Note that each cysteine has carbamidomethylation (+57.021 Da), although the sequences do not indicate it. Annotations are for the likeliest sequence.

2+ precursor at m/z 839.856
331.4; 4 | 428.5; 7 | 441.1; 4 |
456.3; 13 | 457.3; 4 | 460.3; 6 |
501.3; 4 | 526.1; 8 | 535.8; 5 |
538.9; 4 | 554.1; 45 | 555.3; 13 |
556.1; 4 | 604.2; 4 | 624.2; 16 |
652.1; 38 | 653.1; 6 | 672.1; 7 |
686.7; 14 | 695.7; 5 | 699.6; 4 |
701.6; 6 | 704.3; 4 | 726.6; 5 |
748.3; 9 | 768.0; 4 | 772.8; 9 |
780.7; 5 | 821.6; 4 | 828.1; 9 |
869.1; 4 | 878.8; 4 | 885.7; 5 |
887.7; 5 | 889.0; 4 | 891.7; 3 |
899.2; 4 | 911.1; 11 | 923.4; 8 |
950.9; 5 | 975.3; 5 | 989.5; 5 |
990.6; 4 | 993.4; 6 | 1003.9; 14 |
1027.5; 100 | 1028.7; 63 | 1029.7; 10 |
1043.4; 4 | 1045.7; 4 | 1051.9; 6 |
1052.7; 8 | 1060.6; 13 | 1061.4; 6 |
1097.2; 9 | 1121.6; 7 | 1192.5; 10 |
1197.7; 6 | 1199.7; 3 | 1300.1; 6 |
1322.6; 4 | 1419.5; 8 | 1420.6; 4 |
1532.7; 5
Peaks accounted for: 460.3 = y4 | 686.7 = y6 | 1027.5 = y9 | 1197.7 = y11 | 538.9 = b4 | 652.1 = b5 | 993.4 = b8 | 1419.5 = b12 | 1532.7 = b13 | 441.1 = b4-H3PO4 | 554.1 = b5-H3PO4 | 975.3 = b8-H2O | 1121.6 = b10-H3PO4 | 1192.5 = b11-H3PO4 | 624.2 = a5 | 653.1 = b5 isotope | 1420.6 = b12 isotope
Likeliest peptide: M(ox)S(ph)S(ph)GIPEDLLAELK - almost certain
Mods: oxidation on M1, phosphorylation on S2 and phosphorylation on S3; Molecular formula: C65H113N15O30P2S; Bond coverage: 7 of 13; Observed mass: 1677.697 Da; Residues whose order the peaks leave open: M1-S3, P6-D8, A11-E12

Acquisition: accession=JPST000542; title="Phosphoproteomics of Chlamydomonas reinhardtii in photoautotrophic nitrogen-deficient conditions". Phosphopeptide-enriched digests of Chlamydomonas cells analysed by LC-MS/MS on an LTQ Orbitrap. Digestion was done with trypsin. Instrument for these spectra: LTQ Orbitrap. Expect fragment mass errors of up to 0.5 m/z.